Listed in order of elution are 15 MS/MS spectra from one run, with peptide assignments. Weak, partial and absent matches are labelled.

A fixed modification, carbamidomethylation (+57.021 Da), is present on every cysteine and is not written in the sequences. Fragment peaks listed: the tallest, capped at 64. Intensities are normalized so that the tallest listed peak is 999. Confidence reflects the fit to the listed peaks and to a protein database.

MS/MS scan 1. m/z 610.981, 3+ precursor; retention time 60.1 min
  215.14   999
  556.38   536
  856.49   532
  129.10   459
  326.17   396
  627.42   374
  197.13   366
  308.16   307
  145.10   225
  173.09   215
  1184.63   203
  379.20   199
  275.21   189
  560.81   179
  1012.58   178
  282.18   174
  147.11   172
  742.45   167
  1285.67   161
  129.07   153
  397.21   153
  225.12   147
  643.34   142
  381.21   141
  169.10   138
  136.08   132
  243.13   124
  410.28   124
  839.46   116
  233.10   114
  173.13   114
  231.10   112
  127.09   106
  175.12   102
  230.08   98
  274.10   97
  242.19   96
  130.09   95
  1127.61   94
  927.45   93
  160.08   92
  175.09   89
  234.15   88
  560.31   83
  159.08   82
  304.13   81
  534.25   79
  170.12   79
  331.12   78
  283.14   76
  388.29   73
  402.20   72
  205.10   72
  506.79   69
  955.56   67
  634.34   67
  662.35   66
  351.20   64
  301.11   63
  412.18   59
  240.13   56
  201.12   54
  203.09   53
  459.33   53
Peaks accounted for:
147.11  y1 +K
275.21  y2 +K
388.29  y3 +L
459.33  y4 +A
556.38  y5 +P
627.42  y6 +A
742.45  y7 +D
856.49  y8 +N
955.56  y9 +V
1012.58  y10 +G
506.79  y10^2
1127.61  y11 +D
1184.63  y12 +G
1285.67  y13 +T
643.34  y13^2
243.13  b2 +E(me)V
129.10  y1-H2O
130.09  y1-NH3
839.46  y8-NH3
634.34  y13-H2O^2
225.12  b2-H2O
326.17  b3-H2O
397.21  b4-H2O
215.14  a2
145.10  internal TA-CO
159.08  internal TG
169.10  internal AP
173.09  internal TA
173.13  internal VT-CO
175.09  internal AM-CO
201.12  internal VT
203.09  internal AM
205.10  internal MT-CO
230.08  internal ND
233.10  internal MT
240.13  internal APA
242.19  internal LK
274.10  internal TGD
282.18  internal PAL
301.11  internal NDA
304.13  internal TAM
331.12  internal TGDG
410.28  internal PALK
Proposed peptide: E(me)VTAMTGDGVNDAPALKK
Estimated probability: 90%
Share of listed intensity explained: 74%

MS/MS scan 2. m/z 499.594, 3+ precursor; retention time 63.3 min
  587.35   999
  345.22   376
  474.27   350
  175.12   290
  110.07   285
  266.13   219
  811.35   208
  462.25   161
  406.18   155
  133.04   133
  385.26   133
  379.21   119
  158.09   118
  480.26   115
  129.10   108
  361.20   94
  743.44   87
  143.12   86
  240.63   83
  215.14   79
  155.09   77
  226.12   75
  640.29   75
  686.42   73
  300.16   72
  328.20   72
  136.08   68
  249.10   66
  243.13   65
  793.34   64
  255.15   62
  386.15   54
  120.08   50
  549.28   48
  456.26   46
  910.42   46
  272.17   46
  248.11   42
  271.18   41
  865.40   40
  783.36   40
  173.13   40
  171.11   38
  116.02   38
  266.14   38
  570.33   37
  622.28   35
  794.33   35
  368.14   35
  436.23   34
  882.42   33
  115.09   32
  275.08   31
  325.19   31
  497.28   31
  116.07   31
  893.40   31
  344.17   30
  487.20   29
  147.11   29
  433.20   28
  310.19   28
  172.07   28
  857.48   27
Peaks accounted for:
175.12  y1 +R
345.22  y3 +GI
474.27  y4 +E
587.35  y5 +L
686.42  y6 +V
743.44  y7 +G
857.48  y8 +N
266.13  b2 +HQ
379.21  b3 +L
480.26  b4 +T
240.63  b4^2
640.29  b5 +C
811.35  b7 +NG
406.18  b7^2
910.42  b8 +V
158.09  y1-NH3
271.18  y2-NH3
328.20  y3-NH3
456.26  y4-H2O
570.33  y5-NH3
248.11  b2-H2O
249.10  b2-NH3
361.20  b3-H2O
462.25  b4-H2O
622.28  b5-H2O
793.34  b7-H2O
794.33  b7-NH3
893.40  b8-NH3
783.36  a7
882.42  a8
143.12  internal GI-CO
171.11  internal GI
172.07  internal NG
215.14  internal LT
243.13  internal LE
275.08  internal CN
300.16  internal LEG
110.07  immonium H
133.04  immonium C(cam)
Proposed peptide: HQLTCNGVLEGIR
Estimated probability: 99%
Share of listed intensity explained: 80% | Peptide ends: one end was not made by the enzyme

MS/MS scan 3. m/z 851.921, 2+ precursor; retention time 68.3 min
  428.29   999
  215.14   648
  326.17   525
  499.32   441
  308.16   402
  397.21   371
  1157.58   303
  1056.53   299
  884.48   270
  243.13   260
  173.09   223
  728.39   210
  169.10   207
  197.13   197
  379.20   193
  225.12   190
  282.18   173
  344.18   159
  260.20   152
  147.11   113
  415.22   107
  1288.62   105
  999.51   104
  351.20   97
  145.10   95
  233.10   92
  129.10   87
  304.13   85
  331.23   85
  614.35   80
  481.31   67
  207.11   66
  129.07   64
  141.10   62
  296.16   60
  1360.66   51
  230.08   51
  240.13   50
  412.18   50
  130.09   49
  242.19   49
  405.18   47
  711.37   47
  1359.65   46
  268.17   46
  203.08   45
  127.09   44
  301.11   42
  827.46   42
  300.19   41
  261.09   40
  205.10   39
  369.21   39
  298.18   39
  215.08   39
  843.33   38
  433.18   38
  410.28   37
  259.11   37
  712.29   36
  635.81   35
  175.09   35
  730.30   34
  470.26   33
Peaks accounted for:
147.11  y1 +K
260.20  y2 +L
331.23  y3 +A
428.29  y4 +P
499.32  y5 +A
614.35  y6 +D
728.39  y7 +N
827.46  y8 +V
884.48  y9 +G
999.51  y10 +D
1056.53  y11 +G
1157.58  y12 +T
1288.62  y13 +M
1359.65  y14 +A
243.13  b2 +E(me)V
344.18  b3 +T
415.22  b4 +A
129.10  y1-H2O
130.09  y1-NH3
242.19  y2-H2O
410.28  y4-H2O
711.37  y7-NH3
635.81  y13-H2O^2
225.12  b2-H2O
326.17  b3-H2O
397.21  b4-H2O
215.14  a2
141.10  internal AP-CO
145.10  internal TA-CO
169.10  internal AP
173.09  internal TA
175.09  internal AM-CO
203.08  internal AM
205.10  internal MT-CO
215.08  internal MT-H2O
230.08  internal ND
233.10  internal MT
240.13  internal APA
282.18  internal PAL
301.11  internal NDA
304.13  internal TAM
405.18  internal TAMT
1360.66  y14 M+1
Proposed peptide: E(me)VTAMTGDGVNDAPALK
Estimated probability: 90%
Share of listed intensity explained: 81%

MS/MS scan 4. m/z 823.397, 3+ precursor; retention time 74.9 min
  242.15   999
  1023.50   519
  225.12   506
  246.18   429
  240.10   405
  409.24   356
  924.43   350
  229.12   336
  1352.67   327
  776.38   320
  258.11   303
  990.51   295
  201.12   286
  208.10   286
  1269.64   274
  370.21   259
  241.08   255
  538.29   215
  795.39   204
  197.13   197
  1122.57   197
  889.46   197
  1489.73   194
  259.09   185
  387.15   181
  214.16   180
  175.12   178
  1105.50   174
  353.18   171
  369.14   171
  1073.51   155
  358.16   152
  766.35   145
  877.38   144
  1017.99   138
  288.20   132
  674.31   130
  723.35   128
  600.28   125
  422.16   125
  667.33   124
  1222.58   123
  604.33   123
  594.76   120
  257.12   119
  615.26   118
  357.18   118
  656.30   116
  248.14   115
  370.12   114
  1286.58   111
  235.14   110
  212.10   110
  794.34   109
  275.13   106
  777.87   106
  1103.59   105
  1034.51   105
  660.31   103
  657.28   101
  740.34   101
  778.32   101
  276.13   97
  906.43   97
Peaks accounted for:
1023.50  y8
1122.57  y9 +V
1269.64  y10 +F
242.15  b2 +LQ
370.21  b3 +Q
600.28  b9^2
723.35  b11^2 +FV
201.12  y2-NH3
1352.67  y11-CH4SO
1489.73  y12-CH4SO
1105.50  y17-NH3^2
225.12  b2-NH3
353.18  b3-NH3
1034.51  b8-H2O
214.16  a2
422.16  internal EEY
Proposed peptide: LQQFFNHHM(ox)FVLE(me)QEEYAK
Estimated probability: 15%
Could also be: LQQFFNHHM(ox)FVLEQEE(me)YAK, probability 10%; LQQFFNHHM(ox)FVLEQE(me)EYAK, probability 10%
The peaks do not settle the modification site.

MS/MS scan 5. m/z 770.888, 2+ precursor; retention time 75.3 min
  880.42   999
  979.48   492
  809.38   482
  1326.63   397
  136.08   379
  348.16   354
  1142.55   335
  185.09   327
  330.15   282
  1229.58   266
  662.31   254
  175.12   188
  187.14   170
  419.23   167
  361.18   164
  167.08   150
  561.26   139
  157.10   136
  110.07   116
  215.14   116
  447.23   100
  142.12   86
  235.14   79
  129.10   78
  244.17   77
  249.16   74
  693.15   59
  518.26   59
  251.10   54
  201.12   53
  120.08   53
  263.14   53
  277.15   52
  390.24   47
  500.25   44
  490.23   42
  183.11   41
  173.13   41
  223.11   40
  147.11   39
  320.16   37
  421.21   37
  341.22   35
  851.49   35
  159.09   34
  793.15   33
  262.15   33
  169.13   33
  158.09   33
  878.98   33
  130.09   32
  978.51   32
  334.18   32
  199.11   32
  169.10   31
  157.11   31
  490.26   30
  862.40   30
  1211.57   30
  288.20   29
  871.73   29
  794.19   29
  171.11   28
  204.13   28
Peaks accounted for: -
Proposed peptide: unassigned

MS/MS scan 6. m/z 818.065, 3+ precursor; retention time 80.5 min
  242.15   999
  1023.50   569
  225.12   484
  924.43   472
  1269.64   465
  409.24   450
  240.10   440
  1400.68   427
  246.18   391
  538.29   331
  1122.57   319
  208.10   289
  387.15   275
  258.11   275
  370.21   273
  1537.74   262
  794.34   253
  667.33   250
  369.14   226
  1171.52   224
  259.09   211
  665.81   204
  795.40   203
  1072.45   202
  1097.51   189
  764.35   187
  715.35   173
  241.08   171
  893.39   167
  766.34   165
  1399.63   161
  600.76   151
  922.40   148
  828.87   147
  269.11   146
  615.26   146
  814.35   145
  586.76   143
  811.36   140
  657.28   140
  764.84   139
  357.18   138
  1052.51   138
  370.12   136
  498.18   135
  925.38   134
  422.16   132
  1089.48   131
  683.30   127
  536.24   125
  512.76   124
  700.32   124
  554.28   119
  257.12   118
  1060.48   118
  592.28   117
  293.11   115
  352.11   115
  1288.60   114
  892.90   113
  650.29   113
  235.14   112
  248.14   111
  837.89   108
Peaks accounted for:
1023.50  y8
1122.57  y9 +V
1269.64  y10 +F
1400.68  y11 +M
1537.74  y12 +H
242.15  b2 +LQ
370.21  b3 +Q
1052.51  b8
592.28  b9^2 +M
665.81  b10^2 +F
715.35  b11^2 +V
764.35  y6-NH3
893.39  y7-NH3
1097.51  y17-NH3^2
225.12  b2-NH3
536.24  internal FNHH
Proposed peptide: LQQFFNHHMFVLEQE(me)EYAK
Estimated probability: 20%
Could also be: LQQFFNHHMFVLEQEE(me)YAK, probability 20%
The peaks do not settle the modification site.

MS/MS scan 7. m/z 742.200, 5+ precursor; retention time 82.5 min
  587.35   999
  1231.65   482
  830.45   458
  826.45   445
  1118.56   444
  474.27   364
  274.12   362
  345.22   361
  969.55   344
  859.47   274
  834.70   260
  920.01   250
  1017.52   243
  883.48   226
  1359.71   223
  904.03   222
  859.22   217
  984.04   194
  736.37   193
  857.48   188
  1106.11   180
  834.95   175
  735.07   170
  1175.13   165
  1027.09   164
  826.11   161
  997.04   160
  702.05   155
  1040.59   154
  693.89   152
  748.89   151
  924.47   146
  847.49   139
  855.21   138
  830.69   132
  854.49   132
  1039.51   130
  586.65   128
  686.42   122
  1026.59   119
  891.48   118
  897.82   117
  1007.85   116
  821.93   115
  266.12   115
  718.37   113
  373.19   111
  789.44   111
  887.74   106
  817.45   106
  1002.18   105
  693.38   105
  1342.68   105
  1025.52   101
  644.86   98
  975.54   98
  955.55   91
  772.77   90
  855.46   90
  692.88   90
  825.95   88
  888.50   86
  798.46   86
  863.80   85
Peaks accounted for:
345.22  y3 +GIR
474.27  y4 +E
587.35  y5 +L
686.42  y6 +V
857.48  y8 +NG
1017.52  y9 +C
1118.56  y10 +T
1231.65  y11 +L
1359.71  y12 +Q
748.89  y13^2 +H
274.12  b2 +CI
373.19  b3 +V
644.86  b11^2
830.45  b14^2 +E(me)VE
984.04  b17^2 +PPL
1040.59  b18^2 +I
1106.11  b19^2 +M
826.11  b21^3 +HQ
863.80  b22^3 +L
1007.85  b26^3
1342.68  y12-NH3
821.93  b14-NH3^2
266.12  internal HQ
826.45  b21^3 M+1
Proposed peptide: CIVPNTHKKPIE(me)VEPPLIMHQLTCNGVLEGIR
Estimated probability: 35%
Could also be: CIVPNTHKKPIEVE(me)PPLIMHQLTCNGVLEGIR, probability 35%; CIVPNTHK(me)KPIEVEPPLIMHQLTCNGVLEGIR, probability 5%; CIVPNTHKK(me)PIEVEPPLIMHQLTCNGVLEGIR, probability 5%
The peaks do not settle the modification site.

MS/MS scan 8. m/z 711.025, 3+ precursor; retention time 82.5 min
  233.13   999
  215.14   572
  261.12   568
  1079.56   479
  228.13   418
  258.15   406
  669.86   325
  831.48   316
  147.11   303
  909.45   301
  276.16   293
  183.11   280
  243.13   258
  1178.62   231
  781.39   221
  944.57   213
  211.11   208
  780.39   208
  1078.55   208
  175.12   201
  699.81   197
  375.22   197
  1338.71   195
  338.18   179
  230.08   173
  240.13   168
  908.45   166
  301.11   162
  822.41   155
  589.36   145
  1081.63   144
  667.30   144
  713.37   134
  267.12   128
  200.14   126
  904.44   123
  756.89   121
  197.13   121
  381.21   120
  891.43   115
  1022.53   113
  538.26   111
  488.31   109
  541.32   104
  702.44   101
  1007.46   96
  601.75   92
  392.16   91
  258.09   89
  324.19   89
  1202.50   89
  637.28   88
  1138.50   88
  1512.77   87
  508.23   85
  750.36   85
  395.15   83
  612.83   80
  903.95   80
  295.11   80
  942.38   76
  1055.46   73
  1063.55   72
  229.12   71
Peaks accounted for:
147.11  y1 +K
276.16  y2 +E
702.44  y6
944.57  y8 +VE(me)
1081.63  y9 +H
541.32  y9^2
1338.71  y11 +PC
669.86  y11^2
713.37  y12^2 +S
1512.77  y13 +S
756.89  y13^2
822.41  y14^2 +M
903.95  y15^2 +Y
228.13  b2 +IN
258.15  y2-H2O
211.11  b2-NH3
200.14  a2
392.16  internal PYM
395.15  internal PCH
637.28  internal PCHVE(me)
904.44  y15^2 M+1
Proposed peptide: INPYMSSPCHVE(me)VILTEK
Estimated probability: 40%

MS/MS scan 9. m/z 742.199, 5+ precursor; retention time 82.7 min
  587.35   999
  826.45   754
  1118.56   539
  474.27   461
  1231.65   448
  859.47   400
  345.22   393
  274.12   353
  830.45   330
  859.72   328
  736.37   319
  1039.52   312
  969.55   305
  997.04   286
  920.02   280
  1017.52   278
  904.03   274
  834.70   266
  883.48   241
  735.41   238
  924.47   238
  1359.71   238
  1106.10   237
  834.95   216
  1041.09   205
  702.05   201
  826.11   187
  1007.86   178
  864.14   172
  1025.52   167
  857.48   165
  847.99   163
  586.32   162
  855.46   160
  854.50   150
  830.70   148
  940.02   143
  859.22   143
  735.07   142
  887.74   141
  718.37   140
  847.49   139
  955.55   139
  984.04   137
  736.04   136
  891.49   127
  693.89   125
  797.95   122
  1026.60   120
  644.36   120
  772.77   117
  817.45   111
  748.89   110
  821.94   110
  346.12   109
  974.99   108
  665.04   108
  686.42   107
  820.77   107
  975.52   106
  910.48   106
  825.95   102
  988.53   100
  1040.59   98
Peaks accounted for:
345.22  y3 +GIR
474.27  y4 +E
587.35  y5 +L
686.42  y6 +V
857.48  y8 +NG
1017.52  y9 +C
1118.56  y10 +T
1231.65  y11 +L
1359.71  y12 +Q
748.89  y13^2 +H
274.12  b2 +CI
830.45  b14^2
586.32  b15^3 +P
984.04  b17^2 +PL
1040.59  b18^2 +I
1106.10  b19^2 +M
826.11  b21^3 +HQ
1007.86  b26^3
821.94  b14-NH3^2
1041.09  b18^2 M+1
Proposed peptide: CIVPNTHKKPIE(me)VEPPLIMHQLTCNGVLEGIR
Estimated probability: 10%
Could also be: CIVPNTHKKPIEVE(me)PPLIMHQLTCNGVLEGIR, probability 10%; CIVPNTHK(me)KPIEVEPPLIMHQLTCNGVLEGIR, probability 5%; CIVPNTHKK(me)PIEVEPPLIMHQLTCNGVLEGIR, probability 5%
The peaks do not settle the modification site.

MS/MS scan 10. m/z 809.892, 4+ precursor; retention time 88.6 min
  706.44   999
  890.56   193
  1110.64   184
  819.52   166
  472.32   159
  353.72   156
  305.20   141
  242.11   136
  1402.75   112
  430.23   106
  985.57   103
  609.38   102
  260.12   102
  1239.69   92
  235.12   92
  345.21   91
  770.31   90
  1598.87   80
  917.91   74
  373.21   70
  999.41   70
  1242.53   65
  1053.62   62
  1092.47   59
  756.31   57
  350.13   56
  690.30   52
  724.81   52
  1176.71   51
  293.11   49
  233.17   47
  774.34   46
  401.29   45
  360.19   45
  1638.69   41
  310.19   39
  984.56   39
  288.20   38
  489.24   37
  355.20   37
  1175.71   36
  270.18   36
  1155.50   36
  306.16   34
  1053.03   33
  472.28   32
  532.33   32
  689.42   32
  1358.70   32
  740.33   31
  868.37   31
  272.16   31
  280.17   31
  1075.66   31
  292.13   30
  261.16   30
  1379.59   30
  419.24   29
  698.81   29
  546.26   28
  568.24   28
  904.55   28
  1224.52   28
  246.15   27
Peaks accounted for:
288.20  y2 +LR
401.29  y3 +I
472.32  y4 +A
609.38  y5 +H
305.20  y5^2
706.44  y6 +P
353.72  y6^2
819.52  y7 +L
890.56  y8 +A
1053.62  y9 +Y
1110.64  y10 +G
1239.69  y11 +E
1402.75  y12 +Y
1598.87  y14 +PV
260.12  b3 +TTG
373.21  b4 +L
472.28  b5 +V
770.31  b15^2
1638.69  b16 +V
868.37  b17^2 +P
917.91  b18^2 +V
1092.47  b21^2 +YEG
242.11  b3-H2O
355.20  b4-H2O
345.21  a4
235.12  internal PH
270.18  internal GLV
272.16  internal TGL
292.13  internal GYA
293.11  internal YE
306.16  internal PHA
350.13  internal YEG
360.19  internal PVY
419.24  internal ALPH
489.24  internal PVYE
532.33  internal PHAIL
546.26  internal PVYEG
Proposed peptide: TTGLVCDSGDGVSHMVPVYEGYALPHAILR with a sodium ion in place of a proton (+21.982 Da); the site is not settled
Estimated probability: 90%

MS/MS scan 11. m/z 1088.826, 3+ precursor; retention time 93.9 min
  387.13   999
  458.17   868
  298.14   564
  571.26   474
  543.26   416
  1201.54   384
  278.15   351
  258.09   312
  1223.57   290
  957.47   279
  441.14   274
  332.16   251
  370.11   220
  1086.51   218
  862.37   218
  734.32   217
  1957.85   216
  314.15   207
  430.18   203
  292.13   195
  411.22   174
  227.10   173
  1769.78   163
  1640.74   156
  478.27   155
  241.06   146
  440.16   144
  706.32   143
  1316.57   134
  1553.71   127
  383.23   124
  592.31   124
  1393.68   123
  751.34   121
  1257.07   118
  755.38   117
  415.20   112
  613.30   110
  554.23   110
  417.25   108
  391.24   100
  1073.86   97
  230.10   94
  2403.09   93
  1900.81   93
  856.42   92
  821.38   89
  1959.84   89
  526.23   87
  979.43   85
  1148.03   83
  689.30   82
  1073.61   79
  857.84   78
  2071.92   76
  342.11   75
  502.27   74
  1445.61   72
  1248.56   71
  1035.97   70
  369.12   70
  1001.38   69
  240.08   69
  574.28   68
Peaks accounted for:
278.15  y2 +MK
391.24  y3 +I
478.27  y4 +S
592.31  y5 +N
755.38  y6 +Y
856.42  y7 +T
957.47  y8 +T
1086.51  y9 +E
1223.57  y10 +H
1393.68  y12 +GI
1553.71  y13 +C
1640.74  y14 +S
1769.78  y15 +E
258.09  b2 +CP
387.13  b3 +E
458.17  b4 +A
571.26  b5 +L
240.08  b2-H2O
369.12  b3-H2O
440.16  b4-H2O
230.10  a2
430.18  a4
543.26  a5
227.10  internal PE
298.14  internal PEA
314.15  internal PSF-H2O
332.16  internal PSF
411.22  internal PEAL
502.27  internal PSFLG
Proposed peptide: CPEALFQPSFLGM(ox)ESCGIHETTYNSIMK as its M+1 isotope
Estimated probability: 85%
Share of listed intensity explained: 63%

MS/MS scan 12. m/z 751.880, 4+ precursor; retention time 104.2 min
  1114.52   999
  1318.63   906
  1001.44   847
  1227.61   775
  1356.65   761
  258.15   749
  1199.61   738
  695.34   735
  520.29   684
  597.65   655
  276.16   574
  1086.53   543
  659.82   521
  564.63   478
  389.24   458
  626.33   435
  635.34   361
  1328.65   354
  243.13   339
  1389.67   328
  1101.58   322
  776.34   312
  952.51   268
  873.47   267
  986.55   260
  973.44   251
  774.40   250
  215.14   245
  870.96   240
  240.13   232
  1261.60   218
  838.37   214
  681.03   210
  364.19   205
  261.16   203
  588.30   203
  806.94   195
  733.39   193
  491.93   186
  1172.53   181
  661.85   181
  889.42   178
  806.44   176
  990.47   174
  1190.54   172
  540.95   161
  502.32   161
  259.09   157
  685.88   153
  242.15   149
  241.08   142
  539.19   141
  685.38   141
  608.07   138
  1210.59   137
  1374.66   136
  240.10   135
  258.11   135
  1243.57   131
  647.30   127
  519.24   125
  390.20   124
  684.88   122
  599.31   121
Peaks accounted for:
276.16  y2 +EK
389.24  y3 +L
733.39  y6 +TGW
1210.59  y10
258.15  y2-H2O
240.10  b3-NH3
Proposed peptide: AGQPENHFAIVHYAGTVSYNLTGWLEK as its M+2 isotope
Estimated probability: 55%

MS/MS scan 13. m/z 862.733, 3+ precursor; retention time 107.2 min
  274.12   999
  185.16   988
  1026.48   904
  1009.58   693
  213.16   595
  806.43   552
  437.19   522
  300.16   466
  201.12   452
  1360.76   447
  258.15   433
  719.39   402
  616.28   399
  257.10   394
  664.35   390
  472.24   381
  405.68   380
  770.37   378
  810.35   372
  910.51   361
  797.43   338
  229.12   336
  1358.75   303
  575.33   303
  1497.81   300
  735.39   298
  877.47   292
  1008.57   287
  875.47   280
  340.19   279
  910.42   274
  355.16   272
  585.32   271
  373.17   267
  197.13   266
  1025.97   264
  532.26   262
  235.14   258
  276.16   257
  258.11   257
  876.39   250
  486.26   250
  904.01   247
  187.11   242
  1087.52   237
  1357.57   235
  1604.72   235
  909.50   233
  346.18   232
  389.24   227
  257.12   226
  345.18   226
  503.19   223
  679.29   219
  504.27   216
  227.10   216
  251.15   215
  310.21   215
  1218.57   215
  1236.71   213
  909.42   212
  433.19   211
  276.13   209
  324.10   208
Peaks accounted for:
276.16  y2 +EK
389.24  y3 +L
664.35  y6 +STS
735.39  y7 +A
806.43  y8 +A
877.47  y9 +A
1604.72  y15
876.39  y16^2 +F
1025.97  y19^2 +ALD
274.12  b2 +LC
437.19  b3 +Y
258.15  y2-H2O
300.16  internal ALD
Proposed peptide: LCYVALDFEQEM(ox)ATAAASTSLEK with a sodium ion in place of a proton (+21.982 Da) (unlocalised)
Estimated probability: 90%

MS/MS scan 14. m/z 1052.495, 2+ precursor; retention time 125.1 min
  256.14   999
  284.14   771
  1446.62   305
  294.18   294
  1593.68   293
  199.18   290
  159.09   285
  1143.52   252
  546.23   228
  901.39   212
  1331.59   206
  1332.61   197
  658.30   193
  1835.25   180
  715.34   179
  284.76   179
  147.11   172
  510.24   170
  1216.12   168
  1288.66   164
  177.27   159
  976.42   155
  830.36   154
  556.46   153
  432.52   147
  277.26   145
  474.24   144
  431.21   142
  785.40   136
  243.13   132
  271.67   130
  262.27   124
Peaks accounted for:
147.11  y1 +K
294.18  y2 +F
715.34  y5 +EEY
830.36  y6 +D
901.39  y7 +A
1143.52  y9 +LE
1331.59  y11 +GM
1446.62  y12 +D
1593.68  y13 +F
199.18  a2
546.23  internal PWFD
159.09  immonium W
Proposed peptide: LLPWFDGMLEADEEYFK as its M+1 isotope
Estimated probability: 99%
Share of listed intensity explained: 38%

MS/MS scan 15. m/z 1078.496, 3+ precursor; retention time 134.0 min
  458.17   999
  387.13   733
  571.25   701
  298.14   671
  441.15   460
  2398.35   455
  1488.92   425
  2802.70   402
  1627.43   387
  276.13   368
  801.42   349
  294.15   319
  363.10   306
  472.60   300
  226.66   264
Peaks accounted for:
387.13  b3 +CPE
458.17  b4 +A
571.25  b5 +L
298.14  internal PEA
Proposed peptide: CPEALFQ(deam)PSFLGMECSGLHETVYTSIMK
Estimated probability: 35%
Could also be: CPEALFQPSFLGMECSGLHETVYTSIMK as its M+1 isotope, probability 25%
The extra dalton could be deamidation or an isotope peak.

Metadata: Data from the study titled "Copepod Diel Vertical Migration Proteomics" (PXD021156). Experimental condition: organism: Pleuromamma xiphias; material: whole body (single copepod); setting: open ocean, subtropical Atlantic, plankton tow. Digest: trypsin. Fragmentation: HCD; instrument: Q Exactive.